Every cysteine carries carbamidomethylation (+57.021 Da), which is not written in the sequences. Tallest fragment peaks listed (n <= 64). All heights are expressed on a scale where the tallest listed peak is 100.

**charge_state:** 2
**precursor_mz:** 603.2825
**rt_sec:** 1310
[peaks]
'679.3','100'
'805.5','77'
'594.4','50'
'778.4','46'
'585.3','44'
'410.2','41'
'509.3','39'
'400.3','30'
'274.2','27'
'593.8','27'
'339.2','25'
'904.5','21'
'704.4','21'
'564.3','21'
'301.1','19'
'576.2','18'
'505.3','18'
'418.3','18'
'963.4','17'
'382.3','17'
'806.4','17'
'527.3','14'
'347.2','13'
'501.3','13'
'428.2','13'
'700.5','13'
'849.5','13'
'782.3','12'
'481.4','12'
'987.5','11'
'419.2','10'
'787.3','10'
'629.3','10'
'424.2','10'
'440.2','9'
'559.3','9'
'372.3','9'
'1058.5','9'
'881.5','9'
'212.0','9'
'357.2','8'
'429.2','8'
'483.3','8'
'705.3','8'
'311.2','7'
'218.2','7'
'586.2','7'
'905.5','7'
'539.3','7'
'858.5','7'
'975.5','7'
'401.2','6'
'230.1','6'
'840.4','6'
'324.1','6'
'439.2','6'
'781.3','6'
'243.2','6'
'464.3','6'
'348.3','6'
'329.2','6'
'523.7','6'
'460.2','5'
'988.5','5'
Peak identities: y5 at 564.3 | y6 +D at 679.3 | y7 +V at 778.4 | y8 +A at 849.5 | y9 +N at 963.4 | b2 +EL at 243.2 | b3 +N at 357.2 | b4 +A at 428.2 | b5 +V at 527.3 | b8 +DSE at 858.5 | y4-NH3 at 460.2 | y10-H2O at 1058.5 | b3-H2O at 339.2 | b4-H2O at 410.2 | b5-H2O at 509.3 | b8-H2O at 840.4 | a3 at 329.2 | a4 at 400.3 | precursor-H2O++ at 594.4
Best hit: ELNAVDSENSK
Confidence in the match: 99%
Mods: none; Precursor mass error: -5.6 ppm; Bond coverage: 6 of 10; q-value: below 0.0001; Stretches of unproven order: E1-L2, S7-E8, N9-K11

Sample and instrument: The material is from Prymnesium parvum. The digesting enzyme was trypsin. The instrument was Orbitrap Fusion, and the fragmentation method was CID. Fragment tolerance: 0.5 m/z.